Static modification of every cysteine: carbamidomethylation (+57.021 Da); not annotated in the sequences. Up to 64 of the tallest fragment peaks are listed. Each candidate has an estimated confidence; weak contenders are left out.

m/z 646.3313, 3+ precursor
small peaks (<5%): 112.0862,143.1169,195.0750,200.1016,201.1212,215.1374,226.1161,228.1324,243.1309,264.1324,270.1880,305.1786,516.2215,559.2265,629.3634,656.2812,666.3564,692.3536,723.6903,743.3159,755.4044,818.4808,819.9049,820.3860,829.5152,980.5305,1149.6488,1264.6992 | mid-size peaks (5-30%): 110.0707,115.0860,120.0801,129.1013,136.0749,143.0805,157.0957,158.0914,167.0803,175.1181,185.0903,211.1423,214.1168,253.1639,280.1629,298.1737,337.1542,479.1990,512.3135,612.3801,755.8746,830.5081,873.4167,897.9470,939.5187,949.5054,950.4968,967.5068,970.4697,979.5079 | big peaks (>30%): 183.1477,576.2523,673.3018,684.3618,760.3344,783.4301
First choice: IRLEGDVPSPISPPSGCR 0.99
Elemental formula: C82H137N25O27S; Monoisotopic mass: 1935.9836 Da; Precursor error: -6.0 ppm; Intensity explained: 76%; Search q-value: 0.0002; Protein match: Peptide transport system ATP-binding subunit (bldKE, Q8CJS2); Location: 294-311; Species: Streptomyces coelicolor; Neutral mass: 1935.972 Da
What each peak is:
684.3618	b6
673.3018	y6
760.3344	y7
783.4301	b7
183.1477	int PI-CO
576.2523	y5
967.5068	b9
157.0957	int PS-CO
949.5054	b9-H2O
337.1542	y6^2+
939.5187	a9
211.1423	int PI
175.1181	y1
185.0903	int PS
950.4968	b9-NH3
253.1639	b2-NH3
970.4697	y9
167.0803	int PS-H2O
298.1737	int SPI
873.4167	y8
158.0914	y1-NH3
280.1629	int SPI-H2O
479.1990	y4
512.3135	b4
559.2265	y5-NH3
215.1374	int LE-CO
656.2812	y6-NH3
666.3564	b6-H2O
201.1212	int IS
743.3159	y7-NH3
243.1309	int LE
270.1880	b2
112.0862	imm. R-NH3

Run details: Sampled organism(s): Streptomyces coelicolor A3(2). Conditions of this sample: strain: A3(2); material: 70S ribosome fraction; genotype: wild type; treatment: untreated. Proteins were proteolysed with trypsin. Note that the data were acquired on Q Exactive with HCD fragmentation.